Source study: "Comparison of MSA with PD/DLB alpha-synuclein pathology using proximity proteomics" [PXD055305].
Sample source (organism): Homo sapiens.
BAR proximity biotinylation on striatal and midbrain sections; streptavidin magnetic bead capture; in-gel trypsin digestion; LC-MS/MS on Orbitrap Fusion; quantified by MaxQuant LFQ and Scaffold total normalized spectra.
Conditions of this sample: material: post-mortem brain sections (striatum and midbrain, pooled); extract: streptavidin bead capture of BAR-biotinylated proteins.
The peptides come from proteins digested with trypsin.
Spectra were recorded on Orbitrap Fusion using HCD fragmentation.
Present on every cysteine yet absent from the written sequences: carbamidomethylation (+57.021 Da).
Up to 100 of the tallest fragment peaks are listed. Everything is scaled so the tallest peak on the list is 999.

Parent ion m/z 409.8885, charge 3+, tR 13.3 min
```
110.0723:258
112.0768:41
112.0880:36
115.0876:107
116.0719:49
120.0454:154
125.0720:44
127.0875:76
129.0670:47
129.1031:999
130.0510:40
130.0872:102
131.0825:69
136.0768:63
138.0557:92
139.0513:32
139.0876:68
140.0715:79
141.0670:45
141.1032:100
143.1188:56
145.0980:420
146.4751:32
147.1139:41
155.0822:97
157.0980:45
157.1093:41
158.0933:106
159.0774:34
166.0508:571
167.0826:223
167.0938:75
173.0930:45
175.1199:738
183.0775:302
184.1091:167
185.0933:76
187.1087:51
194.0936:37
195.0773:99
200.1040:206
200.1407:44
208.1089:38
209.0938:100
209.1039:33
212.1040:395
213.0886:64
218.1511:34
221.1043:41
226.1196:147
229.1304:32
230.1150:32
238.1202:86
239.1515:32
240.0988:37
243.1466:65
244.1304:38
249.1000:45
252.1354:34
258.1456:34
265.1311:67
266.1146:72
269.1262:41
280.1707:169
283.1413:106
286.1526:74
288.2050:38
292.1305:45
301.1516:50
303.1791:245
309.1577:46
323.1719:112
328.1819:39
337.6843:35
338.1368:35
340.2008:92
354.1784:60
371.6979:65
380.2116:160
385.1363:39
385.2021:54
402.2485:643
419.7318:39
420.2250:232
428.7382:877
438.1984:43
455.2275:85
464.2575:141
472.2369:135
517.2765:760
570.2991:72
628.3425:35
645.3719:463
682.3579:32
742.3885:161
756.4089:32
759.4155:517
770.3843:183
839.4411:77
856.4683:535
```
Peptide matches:
- AQTAPNKDVQR, probability 99%
Chemical formula: C50H86N18O18; Error: +5.6 ppm; Intensity explained: 59%; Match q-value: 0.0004; Protein's organism: Homo sapiens; Residues the ladder does not order: A1-Q2
Ion assignments:
immonium R-NH3: 112.0880
TA-CO internal: 145.0980
TA-H2O internal: 155.0822
y1-H2O+: 157.1093
y1-NH3+: 158.0933
TA internal: 173.0930
y1+: 175.1199
b2-NH3+: 183.0775
PN-CO internal: 184.1091
b2+: 200.1040
PN internal: 212.1040
QT internal: 230.1150
NK internal: 243.1466
KD internal: 244.1304
b3-H2O+: 283.1413
y2-NH3+: 286.1526
b3+: 301.1516
y2+: 303.1791
PNK internal: 340.2008
b4-H2O+: 354.1784
y6-NH3++: 371.6979
y6++: 380.2116
y3+: 402.2485
y7-H2O++: 419.7318
y7-NH3++: 420.2250
y7++: 428.7382
PNKD internal: 455.2275
y8++: 464.2575
y4+: 517.2765
y10-NH3++: 570.2991
y5-NH3+: 628.3425
y5+: 645.3719
PNKDVQ internal: 682.3579
y6-NH3+: 742.3885
y6+: 759.4155
y7-NH3+: 839.4411
y7+: 856.4683